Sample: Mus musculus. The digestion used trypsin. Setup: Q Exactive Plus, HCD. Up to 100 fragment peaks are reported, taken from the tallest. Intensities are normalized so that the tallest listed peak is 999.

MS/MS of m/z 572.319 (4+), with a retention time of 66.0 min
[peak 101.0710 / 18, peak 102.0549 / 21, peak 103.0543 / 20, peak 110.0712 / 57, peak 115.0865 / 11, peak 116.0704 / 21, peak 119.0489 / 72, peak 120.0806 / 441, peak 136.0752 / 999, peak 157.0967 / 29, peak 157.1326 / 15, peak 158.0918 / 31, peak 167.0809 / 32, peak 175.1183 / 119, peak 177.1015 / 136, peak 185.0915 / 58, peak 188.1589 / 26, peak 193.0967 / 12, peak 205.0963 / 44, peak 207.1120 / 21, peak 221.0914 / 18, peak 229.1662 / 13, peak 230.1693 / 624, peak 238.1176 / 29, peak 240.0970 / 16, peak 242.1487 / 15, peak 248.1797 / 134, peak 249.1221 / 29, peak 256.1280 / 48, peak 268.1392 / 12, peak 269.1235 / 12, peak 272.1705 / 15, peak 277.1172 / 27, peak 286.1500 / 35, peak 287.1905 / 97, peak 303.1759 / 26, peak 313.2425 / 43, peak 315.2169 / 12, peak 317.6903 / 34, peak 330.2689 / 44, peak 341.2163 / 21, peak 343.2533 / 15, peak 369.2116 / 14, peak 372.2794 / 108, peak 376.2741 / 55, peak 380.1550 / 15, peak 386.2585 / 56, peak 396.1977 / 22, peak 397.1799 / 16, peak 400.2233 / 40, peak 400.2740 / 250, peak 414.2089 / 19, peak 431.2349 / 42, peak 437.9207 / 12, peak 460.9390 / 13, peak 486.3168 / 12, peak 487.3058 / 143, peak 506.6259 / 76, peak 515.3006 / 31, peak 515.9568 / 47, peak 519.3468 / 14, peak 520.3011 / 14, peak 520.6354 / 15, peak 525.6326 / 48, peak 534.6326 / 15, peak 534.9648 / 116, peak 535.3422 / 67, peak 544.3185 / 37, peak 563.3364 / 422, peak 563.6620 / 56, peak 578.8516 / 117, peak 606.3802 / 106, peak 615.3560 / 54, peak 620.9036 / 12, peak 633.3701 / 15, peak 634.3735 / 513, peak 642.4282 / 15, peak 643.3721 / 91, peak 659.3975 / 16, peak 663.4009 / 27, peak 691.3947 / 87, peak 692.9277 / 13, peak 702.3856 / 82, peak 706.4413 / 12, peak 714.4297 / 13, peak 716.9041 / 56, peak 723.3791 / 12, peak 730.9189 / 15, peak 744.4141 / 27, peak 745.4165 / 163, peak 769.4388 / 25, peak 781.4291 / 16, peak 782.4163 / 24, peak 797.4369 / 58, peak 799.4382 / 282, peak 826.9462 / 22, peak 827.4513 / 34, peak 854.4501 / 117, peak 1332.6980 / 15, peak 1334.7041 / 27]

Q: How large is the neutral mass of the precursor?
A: Using (m/z − 1.00728) × 4, the mass is 2285.247 Da.

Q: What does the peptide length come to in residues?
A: The peptide has 16 residues.

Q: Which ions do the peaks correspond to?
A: 101.0710 imm Q, 102.0549 imm E, 120.0806 imm F, 136.0752 imm Y, 157.0967 internal PS-CO, 158.0918 y1-NH3, 167.0809 internal PS-H2O, 175.1183 y1, 177.1015 internal GF-CO, 185.0915 internal PS, 193.0967 internal YG-CO, 205.0963 internal GF, 221.0914 internal YG, 230.1693 cleaved tag, 238.1176 internal PSA-H2O, 242.1487 internal IQ, 249.1221 internal FE-CO, 256.1280 internal PSA, 277.1172 internal FE, 286.1500 y2-NH3, 287.1905 b1, 303.1759 y2, 369.2116 internal PSAI, 372.2794 a2, 400.2233 y7^2+, 400.2740 b2, 414.2089 y3-NH3, 431.2349 y3, 487.3058 internal EK(+229.16), 535.3422 a3, 544.3185 y4, 563.3364 b3, 578.8516 y8^2+, 606.3802 a4, 615.3560 y5, 634.3735 b4, 643.3721 y9^2+, 691.3947 internal GFEK(+229.16), 702.3856 y6, 716.9041 y10^2+, 744.4141 b9^2+, 745.4165 y11^2+, 769.4388 a5, 781.4291 y7-H2O, 782.4163 y7-NH3, 797.4369 b5, 799.4382 y7, 826.9462 y12^2+, 827.4513 b11-H2O^2+, 854.4501 b6

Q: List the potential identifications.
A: (+229.16)-GIYAYGFEK(+229.16)PSAIQQR (99%)

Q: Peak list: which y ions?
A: y1, y2, y3, y4, y5, y6, y7, y8, y9, y10, y11 and y12.

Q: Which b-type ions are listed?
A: b1, b2, b3, b4, b5, b6 and b9.

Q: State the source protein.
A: Eukaryotic initiation factor 4A-I (Eif4a1, P60843), residues 46 to 61; number of other genes with the same peptide: 4.